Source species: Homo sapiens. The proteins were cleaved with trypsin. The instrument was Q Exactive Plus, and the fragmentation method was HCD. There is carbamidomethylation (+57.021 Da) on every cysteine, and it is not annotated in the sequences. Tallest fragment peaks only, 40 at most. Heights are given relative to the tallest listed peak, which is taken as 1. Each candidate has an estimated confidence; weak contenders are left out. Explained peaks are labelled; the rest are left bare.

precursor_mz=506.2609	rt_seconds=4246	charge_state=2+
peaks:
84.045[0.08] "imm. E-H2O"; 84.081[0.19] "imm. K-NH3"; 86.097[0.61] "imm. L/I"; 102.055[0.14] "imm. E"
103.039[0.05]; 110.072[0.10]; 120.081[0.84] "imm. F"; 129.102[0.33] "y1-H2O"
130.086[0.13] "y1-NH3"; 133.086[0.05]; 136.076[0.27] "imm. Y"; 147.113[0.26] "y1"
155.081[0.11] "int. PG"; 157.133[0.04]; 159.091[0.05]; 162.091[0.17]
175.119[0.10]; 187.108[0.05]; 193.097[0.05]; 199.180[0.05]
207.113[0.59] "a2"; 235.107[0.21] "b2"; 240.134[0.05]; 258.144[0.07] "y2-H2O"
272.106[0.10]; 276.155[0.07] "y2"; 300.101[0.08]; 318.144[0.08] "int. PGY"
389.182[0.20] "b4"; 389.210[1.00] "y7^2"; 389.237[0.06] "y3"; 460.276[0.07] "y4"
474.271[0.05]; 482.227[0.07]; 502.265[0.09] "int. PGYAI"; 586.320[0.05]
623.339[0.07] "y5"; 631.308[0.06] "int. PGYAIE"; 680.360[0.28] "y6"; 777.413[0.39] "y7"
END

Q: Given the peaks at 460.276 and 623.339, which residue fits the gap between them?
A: The distance between the peaks is 163.063, which fits the residue mass of tyrosine (Y), 163.063.

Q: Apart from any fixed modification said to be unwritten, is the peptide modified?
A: No, there is none to report.

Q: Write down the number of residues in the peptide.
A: Number of residues: 9.

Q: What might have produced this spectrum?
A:
  FSPGYAIEK (99%)